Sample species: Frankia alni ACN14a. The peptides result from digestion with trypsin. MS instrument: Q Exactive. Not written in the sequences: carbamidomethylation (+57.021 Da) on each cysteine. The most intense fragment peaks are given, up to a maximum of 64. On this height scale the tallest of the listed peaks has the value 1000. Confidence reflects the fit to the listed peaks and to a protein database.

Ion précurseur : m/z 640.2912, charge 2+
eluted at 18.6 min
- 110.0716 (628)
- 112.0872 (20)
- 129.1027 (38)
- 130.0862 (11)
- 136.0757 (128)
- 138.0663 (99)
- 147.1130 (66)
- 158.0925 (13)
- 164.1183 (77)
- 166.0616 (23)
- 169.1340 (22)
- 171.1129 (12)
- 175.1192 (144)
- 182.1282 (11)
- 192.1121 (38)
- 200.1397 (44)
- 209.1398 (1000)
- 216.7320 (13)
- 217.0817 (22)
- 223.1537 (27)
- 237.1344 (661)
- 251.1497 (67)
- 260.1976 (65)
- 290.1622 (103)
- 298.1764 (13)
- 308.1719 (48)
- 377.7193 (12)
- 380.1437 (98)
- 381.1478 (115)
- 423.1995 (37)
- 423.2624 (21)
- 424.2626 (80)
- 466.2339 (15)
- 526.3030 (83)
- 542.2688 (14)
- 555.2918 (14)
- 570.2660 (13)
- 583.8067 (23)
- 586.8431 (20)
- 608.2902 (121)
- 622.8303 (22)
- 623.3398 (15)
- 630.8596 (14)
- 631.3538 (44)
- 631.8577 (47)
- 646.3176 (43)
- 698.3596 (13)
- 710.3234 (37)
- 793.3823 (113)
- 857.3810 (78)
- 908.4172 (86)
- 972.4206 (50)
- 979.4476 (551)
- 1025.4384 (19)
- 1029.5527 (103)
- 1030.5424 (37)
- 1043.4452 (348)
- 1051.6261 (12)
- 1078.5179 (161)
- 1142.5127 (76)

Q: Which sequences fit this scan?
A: HVADFSAM[Oxidation]TER
ID confidence: 99%

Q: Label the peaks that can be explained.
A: imm(H) = 110.0716 | imm(R-NH3) = 112.0872 | y1-NH3 = 158.0925 | internal VA = 171.1129 | y1 = 175.1192 | a2 = 209.1398 | b2 = 237.1344 | b3-H2O = 290.1622 | b3 = 308.1719 | b4 = 423.1995 | a5 = 542.2688 | b5 = 570.2660 | p-CH4SO++ = 608.2902 | y6-CH4SO = 646.3176 | y7-CH4SO = 793.3823 | y7 = 857.3810 | y8-CH4SO = 908.4172 | y9-CH4SO = 979.4476 | y9-H2O = 1025.4384 | y9 = 1043.4452 | y10-CH4SO = 1078.5179 | y10 = 1142.5127

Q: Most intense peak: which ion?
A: m/z 209.1398 is identified as a2, representing the first 2 residues (HV), charge 1+, minus CO.

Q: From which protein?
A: Isoleucine--tRNA ligase (ileS, Q0RNN0), residues 156 to 166.

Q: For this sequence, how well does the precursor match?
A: The calculated m/z is 640.2904, so the error is +1.2 ppm.

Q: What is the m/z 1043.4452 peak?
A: At m/z 1043.4452: y9, corresponding to the last 9 residues (ADFSAMTER), charge 1+.